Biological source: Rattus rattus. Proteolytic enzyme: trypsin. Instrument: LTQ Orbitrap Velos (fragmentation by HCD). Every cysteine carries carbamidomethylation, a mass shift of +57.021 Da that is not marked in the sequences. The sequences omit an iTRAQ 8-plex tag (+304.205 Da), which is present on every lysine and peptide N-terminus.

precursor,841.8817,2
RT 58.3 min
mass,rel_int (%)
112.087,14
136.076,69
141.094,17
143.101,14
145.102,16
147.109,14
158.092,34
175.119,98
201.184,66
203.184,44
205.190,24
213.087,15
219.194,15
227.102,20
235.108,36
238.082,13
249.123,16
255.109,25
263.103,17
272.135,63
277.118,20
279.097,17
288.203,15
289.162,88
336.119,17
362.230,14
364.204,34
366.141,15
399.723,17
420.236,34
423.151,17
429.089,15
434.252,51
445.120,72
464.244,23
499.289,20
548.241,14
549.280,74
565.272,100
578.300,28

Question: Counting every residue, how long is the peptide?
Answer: Number of residues: 11.

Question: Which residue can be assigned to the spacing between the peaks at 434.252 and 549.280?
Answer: The observed gap, 115.028, agrees with the residue mass of aspartate (D), 115.027.

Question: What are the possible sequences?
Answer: EDFSGYDFENR (99%)

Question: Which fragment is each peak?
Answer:
565.272: y4
175.119: y1
289.162: y2
549.280: b2
136.076: immonium Y
272.135: y2-NH3
434.252: b1
235.108: int. FS
158.092: y1-NH3
277.118: int. FE
423.151: int. SGYD
336.119: int. GYD
279.097: int. YD
263.103: int. DF
249.123: int. FE-CO
112.087: immonium R-NH3
548.241: y4-NH3